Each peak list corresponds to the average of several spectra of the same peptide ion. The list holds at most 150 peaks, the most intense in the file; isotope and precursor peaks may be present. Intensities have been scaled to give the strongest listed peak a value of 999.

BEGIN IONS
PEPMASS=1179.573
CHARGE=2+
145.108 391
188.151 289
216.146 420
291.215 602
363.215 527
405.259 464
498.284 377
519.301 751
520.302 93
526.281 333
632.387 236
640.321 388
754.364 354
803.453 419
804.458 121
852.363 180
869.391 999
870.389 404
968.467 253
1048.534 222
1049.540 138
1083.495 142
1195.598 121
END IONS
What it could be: {"(+144.10)-AFYNNDVNIDNMGNINNK(+144.10)": "firm, 99%"}
Molecular formula: C95[13C]6H156N28[15N]2O33S
Calculated monoisotopic mass: 2357.1314 Da
Share of listed intensity explained: 98%
What each peak is: 145.108 intact tag; 188.151 a1; 216.146 b1; 291.215 y1; 363.215 b2; 405.259 y2; 498.284 a3; 519.301 y3; 520.302 y3 13C; 526.281 b3; 632.387 y4; 640.321 b4; 754.364 b5; 803.453 y6; 804.458 y6 13C; 852.363 b6-NH3; 869.391 b6; 870.389 b6 13C; 968.467 b7; 1048.534 y8; 1049.540 y8 13C; 1195.598 b9

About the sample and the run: Organism of origin: Plasmodium falciparum. Fragmentation technique: HCD.